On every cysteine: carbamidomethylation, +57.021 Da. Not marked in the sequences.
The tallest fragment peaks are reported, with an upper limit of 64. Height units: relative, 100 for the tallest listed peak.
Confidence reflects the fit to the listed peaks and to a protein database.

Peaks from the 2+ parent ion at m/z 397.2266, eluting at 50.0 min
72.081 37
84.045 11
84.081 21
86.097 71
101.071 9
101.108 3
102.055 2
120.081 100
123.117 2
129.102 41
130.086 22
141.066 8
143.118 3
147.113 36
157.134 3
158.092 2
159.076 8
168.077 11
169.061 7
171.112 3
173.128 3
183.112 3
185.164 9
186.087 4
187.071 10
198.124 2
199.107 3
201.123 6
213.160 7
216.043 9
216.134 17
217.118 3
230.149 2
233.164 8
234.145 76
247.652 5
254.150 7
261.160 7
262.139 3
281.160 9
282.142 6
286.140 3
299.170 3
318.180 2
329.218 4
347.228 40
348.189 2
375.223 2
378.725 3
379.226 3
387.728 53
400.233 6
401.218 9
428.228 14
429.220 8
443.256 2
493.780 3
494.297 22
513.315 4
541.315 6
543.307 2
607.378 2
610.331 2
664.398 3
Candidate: EGIFISK (confidence 0.98)
PTMs: none
Chemical formula: C37H60N8O11
Matched intensity: 69%
Backbone bonds with an ion: 6 of 6
Precursor neutral mass: 792.439 Da
Residues the ladder does not order: none
Ion assignments: 84.045 = immonium E-H2O; 84.081 = immonium K-NH3; 86.097 = immonium L/I; 101.108 = immonium K; 102.055 = a1+; 120.081 = immonium F; 129.102 = y1-H2O+; 130.086 = y1-NH3+; 143.118 = internal GI-CO; 147.113 = y1+; 159.076 = a2+; 169.061 = b2-H2O+; 171.112 = internal GI; 173.128 = internal IS-CO; 183.112 = internal IS-H2O; 187.071 = b2+; 201.123 = internal IS; 216.134 = y2-H2O+; 217.118 = y2-NH3+; 233.164 = internal IF-CO; 234.145 = y2+; 247.652 = y4++; 261.160 = internal IF; 282.142 = b3-H2O+; 318.180 = internal GIF; 329.218 = y3-H2O+; 347.228 = y3+; 348.189 = internal FIS; 494.297 = y4+; 607.378 = y5+; 664.398 = y6+

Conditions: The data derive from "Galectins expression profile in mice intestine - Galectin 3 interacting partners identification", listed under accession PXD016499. Taxon: Mus musculus. Cleavage enzyme: trypsin. The spectra were recorded with HCD fragmentation.